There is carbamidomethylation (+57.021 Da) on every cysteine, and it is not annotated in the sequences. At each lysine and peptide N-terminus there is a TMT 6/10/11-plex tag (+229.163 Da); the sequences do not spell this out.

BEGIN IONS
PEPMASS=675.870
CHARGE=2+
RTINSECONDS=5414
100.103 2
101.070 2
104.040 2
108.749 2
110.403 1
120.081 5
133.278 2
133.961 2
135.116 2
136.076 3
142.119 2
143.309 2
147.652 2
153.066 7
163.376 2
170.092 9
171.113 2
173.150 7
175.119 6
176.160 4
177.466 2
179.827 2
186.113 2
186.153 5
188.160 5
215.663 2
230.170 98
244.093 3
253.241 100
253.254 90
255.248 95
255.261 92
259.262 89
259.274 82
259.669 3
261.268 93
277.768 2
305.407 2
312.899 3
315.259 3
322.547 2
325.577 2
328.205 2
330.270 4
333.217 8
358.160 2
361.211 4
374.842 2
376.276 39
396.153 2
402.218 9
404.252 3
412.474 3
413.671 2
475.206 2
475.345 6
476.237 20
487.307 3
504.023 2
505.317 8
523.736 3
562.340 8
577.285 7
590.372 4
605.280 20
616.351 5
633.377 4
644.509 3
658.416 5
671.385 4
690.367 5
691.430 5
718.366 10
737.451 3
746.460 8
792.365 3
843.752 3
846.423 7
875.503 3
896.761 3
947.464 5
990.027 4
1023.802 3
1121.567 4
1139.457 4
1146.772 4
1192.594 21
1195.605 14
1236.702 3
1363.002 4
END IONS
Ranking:
* MDEIQEK, probable
Modifications: only the fixed ones; Molecular formula: C52[13C]8H101N11[15N]2O19S; Monoisotopic mass: 1349.7266 Da; Share of listed intensity explained: 22%; From protein: Small subunit ribosomal protein S27 (MGAL_10B079968, A0A8B6C2W0); Order taken from the database: none
Labelled peaks:
230.17: whole tag
376.28: y1
605.28: b3
476.24: b2
718.37: b4
333.22: a1
505.32: y2
746.46: y4
846.42: b5
577.29: a3
690.37: a4
616.35: y3-NH3
633.38: y3
361.21: b1
875.50: y5
487.31: y2-H2O
101.07: Q immonium

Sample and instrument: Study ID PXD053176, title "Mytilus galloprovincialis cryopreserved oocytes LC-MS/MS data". The sample comes from Mytilus galloprovincialis. Recorded for this sample: material: oocytes; multiplexed conditions: seawater control, DMSO 1.5 M, ethylene glycol 1.5 M, each cryoprotectant with flash freezing or monitored slow freezing; fraction: 2. Protein digestion was performed with trypsin. Measured on LTQ Orbitrap Elite.